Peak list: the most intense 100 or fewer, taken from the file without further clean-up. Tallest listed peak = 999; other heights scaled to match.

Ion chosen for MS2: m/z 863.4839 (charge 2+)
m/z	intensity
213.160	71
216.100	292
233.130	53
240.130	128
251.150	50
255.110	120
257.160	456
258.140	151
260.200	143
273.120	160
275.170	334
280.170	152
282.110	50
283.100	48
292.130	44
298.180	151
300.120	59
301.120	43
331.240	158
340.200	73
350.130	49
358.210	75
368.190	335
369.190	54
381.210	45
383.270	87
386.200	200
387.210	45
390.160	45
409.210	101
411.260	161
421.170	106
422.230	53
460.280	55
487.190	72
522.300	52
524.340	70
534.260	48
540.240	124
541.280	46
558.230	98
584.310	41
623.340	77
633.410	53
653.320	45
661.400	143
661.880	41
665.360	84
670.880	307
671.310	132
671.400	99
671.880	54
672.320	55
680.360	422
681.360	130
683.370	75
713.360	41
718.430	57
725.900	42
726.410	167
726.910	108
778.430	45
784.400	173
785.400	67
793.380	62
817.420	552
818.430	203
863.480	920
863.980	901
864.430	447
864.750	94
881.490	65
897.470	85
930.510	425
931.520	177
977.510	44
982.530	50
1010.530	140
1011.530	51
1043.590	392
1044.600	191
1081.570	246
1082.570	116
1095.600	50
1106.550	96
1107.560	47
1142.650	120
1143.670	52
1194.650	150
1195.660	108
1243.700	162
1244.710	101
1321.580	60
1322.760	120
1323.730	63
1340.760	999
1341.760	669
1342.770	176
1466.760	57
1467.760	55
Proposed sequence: LGSQPTVILHGYEAIK - 99%
Elemental formula: C79H128N20O23 | Calculated monoisotopic mass: 1724.9461 Da | Matched intensity: 67% | Bonds covered: 13 of 15 | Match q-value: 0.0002 | Neutral mass: 1724.953 Da | Cleavage: one end was not made by the enzyme
Peak assignments: 213.160 int VI, 216.100 int SQ, 240.130 b3-H2O, 251.150 int LH, 255.110 int GSQ-H2O, 258.140 b3, 260.200 y2, 273.120 int GSQ, 331.240 y3, 358.210 a4, 368.190 b4-H2O, 369.190 b4-H2O iso1, 386.200 b4, 411.260 int PTVI, 421.170 int GYEA, 460.280 y4, 487.190 int HGYE, 522.300 y9++, 584.310 b6, 623.340 y5, 661.400 int PTVILH, 661.880 y12-H2O++, 665.360 b7-H2O, 670.880 y12++, 680.360 y6, 681.360 y6 iso1, 683.370 b7, 725.900 y13-H2O++, 726.410 y13-NH3++, 726.910 y13-NH3++ iso1, 778.430 y14++, 817.420 y7, 818.430 y7 iso1, 863.480 precursor++, 863.980 precursor++ iso1, 930.510 y8, 931.520 y8 iso1, 1043.590 y9, 1044.600 y9 iso1, 1142.650 y10, 1243.700 y11, 1244.710 y11 iso1, 1322.760 y12-H2O, 1323.730 y12-NH3, 1340.760 y12, 1341.760 y12 iso1, 1342.770 y12 iso2, 1466.760 b14, 1467.760 b14 iso1

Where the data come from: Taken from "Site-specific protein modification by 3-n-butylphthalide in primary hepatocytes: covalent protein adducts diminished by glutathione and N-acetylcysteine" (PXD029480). The biological source of the sample is Rattus norvegicus. Digestion: trypsin. The experiment used Q Exactive HF-X as its mass spectrometer.